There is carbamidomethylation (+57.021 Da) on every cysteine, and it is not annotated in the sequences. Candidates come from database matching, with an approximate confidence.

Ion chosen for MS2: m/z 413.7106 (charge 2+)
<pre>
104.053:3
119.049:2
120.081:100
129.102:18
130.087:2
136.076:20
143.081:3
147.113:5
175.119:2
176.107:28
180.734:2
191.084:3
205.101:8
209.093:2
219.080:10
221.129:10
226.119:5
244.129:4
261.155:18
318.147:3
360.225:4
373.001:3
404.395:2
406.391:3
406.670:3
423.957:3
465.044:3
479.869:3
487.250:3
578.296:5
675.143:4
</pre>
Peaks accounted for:
104.053	Imm-M
120.081	Imm-F
129.102	y1-H2O
130.087	y1-NH3
147.113	y1
191.084	int. SM-CO
219.080	int. SM
221.129	a2
244.129	y2-NH3
261.155	y2
318.147	b3-H2O
360.225	y3
578.296	y5
Best hit: FTSMVNK
Reliability: 95%
Other candidates: none
Chemical formula: C36H59N9O11S
Intensity explained: 65%
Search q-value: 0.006
Protein: (R)-2-hydroxyglutaryl-CoA dehydratase subunit beta (TPE_0431, S5ZK33)
Observed mass: 825.407 Da

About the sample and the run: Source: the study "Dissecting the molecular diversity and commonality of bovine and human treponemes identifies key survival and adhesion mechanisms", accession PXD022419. Experimental condition: organism: Treponema pedis; material: cell pellet. Cleaved with trypsin. Source instrument: Q Exactive.